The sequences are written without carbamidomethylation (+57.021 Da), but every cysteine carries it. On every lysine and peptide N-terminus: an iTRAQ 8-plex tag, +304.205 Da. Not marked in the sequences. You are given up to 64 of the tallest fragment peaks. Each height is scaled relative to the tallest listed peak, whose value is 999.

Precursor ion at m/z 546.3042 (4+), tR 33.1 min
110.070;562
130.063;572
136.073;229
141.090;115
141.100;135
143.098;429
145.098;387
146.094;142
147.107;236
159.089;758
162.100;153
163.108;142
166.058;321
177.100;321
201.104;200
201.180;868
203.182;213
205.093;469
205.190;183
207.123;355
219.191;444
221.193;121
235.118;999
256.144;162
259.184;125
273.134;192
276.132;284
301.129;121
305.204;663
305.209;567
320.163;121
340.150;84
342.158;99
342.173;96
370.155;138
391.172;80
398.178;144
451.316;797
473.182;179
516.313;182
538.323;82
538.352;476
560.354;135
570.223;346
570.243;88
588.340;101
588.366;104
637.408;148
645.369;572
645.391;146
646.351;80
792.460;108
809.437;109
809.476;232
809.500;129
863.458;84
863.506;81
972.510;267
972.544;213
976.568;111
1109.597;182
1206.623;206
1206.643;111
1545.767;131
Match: PWGFALPHYGDVSK (99%)
Modifications: only the fixed ones | Calculated monoisotopic mass: 2181.1832 Da | Share of listed intensity explained: 30% | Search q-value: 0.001 | Residues whose order the peaks leave open: P1-W2, F4-A5, G10-D11
Annotation: 110.070 = imm. H, 136.073 = imm. Y, 159.089 = imm. W, 451.316 = y1, 473.182 = int(HYGD), 538.352 = y2, 560.354 = a2, 588.340 = b2, 637.408 = y3, 645.369 = b3, 809.476 = y5, 863.458 = b5, 972.544 = y6, 976.568 = b6, 1109.597 = y7, 1206.643 = y8, 1545.767 = b11

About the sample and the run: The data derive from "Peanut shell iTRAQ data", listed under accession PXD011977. The origin of the sample is Arachis hypogaea. Sample conditions: run type: fraction series; material: shell; extract: high-pH reversed-phase peptide fraction; itraq channels: mixed treatment conditions. The proteins were cleaved with trypsin. Spectrometer: TripleTOF 5600.